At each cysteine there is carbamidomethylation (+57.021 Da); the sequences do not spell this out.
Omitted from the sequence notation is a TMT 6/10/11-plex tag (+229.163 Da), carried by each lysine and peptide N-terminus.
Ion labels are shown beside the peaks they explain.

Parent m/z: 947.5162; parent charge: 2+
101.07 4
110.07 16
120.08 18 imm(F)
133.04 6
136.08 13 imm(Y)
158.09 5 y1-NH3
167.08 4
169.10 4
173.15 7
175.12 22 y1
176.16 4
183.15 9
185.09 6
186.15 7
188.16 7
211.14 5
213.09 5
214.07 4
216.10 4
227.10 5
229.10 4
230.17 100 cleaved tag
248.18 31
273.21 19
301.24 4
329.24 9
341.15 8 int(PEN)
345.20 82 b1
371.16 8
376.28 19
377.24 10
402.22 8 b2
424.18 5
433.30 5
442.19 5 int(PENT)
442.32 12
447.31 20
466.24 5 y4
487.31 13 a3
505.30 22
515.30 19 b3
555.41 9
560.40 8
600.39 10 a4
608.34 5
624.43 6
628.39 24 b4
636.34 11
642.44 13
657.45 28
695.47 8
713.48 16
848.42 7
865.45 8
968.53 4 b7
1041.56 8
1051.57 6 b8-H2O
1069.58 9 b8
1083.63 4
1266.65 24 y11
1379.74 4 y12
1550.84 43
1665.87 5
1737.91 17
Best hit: DGLLPENTFIVGYAR [99%]
Modified residues: only the fixed ones; Molecular formula: C84[13C]4H137N20[15N]O25; Share of listed intensity explained: 45%; Backbone bonds with an ion: 8 of 14; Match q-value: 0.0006; Protein: Glucose-6-phosphate 1-dehydrogenase (G6PD, P11413); Residues: 58-72; Species: Homo sapiens; Neutral mass: 1893.018 Da

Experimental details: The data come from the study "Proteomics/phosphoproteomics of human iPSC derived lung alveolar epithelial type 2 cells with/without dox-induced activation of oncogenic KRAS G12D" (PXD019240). Taxonomy: Homo sapiens. Recorded for this sample: strain: iPSC line with NKX2-1 GFP and SFTPC tdTomato reporters; material: iPSC-derived alveolar epithelial type 2 cells; genotype: doxycycline-inducible KRAS G12D in AAVS1; extract: whole proteome; tmt mix: doxycycline vs vehicle. Peptides were generated by digestion with trypsin. Instrument of acquisition: Q Exactive HF-X. Fragment m/z values are singly charged equivalents where a charge could be assigned, and as recorded otherwise.